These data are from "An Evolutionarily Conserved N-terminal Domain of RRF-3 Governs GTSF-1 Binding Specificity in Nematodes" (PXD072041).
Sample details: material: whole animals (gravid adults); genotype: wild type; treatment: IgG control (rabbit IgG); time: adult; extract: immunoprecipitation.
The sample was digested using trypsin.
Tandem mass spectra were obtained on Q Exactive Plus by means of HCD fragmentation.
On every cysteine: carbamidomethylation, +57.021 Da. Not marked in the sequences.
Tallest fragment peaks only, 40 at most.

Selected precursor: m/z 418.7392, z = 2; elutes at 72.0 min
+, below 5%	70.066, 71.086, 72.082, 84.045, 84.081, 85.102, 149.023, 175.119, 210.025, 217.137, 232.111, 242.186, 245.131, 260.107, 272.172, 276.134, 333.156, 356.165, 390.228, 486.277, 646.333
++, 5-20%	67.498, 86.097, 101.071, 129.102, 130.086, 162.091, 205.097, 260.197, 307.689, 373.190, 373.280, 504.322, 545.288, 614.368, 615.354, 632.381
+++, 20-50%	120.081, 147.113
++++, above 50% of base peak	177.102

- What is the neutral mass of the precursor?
  835.464 Da, the result of (m/z minus 1.00728) times 2.

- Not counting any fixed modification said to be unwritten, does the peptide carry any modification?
  No, nothing to report.

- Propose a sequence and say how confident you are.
  GFQMILK
ID confidence: 0.99

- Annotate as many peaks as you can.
  Q-NH3 immonium at 84.045; K-NH3 immonium at 84.081; L/I immonium at 86.097; Q immonium at 101.071; F immonium at 120.081; y1-H2O at 129.102; y1-NH3 at 130.086; y1 at 147.113; a2 at 177.102; b2 at 205.097; internal MI-CO at 217.137; internal QM-CO at 232.111; y2-H2O at 242.186; internal MI at 245.131; internal QM at 260.107; y2 at 260.197; internal FQ at 276.134; b3 at 333.156; internal QMI at 373.190; y3 at 373.280; y6^2 at 390.228; internal QMIL at 486.277; y4 at 504.322; y5-NH3 at 615.354; y5 at 632.381